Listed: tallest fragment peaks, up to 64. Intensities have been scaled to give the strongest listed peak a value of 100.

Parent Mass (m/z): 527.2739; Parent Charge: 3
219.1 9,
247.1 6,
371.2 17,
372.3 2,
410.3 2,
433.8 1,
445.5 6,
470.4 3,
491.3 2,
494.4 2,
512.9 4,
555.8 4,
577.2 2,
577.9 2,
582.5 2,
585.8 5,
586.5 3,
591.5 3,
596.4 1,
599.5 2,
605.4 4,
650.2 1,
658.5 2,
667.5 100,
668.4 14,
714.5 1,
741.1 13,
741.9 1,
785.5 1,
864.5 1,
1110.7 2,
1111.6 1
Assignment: VFYQEKADEVPVR (very strong, 99%)
Monoisotopic mass: 1578.8042 Da
Bonds covered: 8 of 12
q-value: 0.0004
Protein: DNA-directed RNA polymerase subunit epsilon (rpoY, O31718)
Residues: 5-17
Taxon: Bacillus subtilis
Residues the ladder does not order: Q4-K6, P11-R13
Fragment matches: 371.2 (y3+), 470.4 (y4+), 599.5 (y5+), 714.5 (y6+), 785.5 (y7+), 585.8 (y10++), 667.5 (y11++), 445.5 (y11+++), 741.1 (y12++), 494.4 (y12+++), 247.1 (b2+), 1110.7 (b9+), 555.8 (b9++), 605.4 (b10++), 512.9 (y9-H2O++), 219.1 (a2+), 372.3 (y3+ iso1), 1111.6 (b9+ iso1)

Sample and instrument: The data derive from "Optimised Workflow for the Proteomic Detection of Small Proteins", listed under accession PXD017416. Origin (species): Bacillus subtilis subsp. subtilis str. 168. Sample conditions: strain: 168 trp+; material: cells (intracellular proteins); extract: Arg-C digest; method: LTQ Orbitrap Elite, CID. Note that fragmentation was by CID. Fragment masses are of low resolution, good to about 0.5 m/z.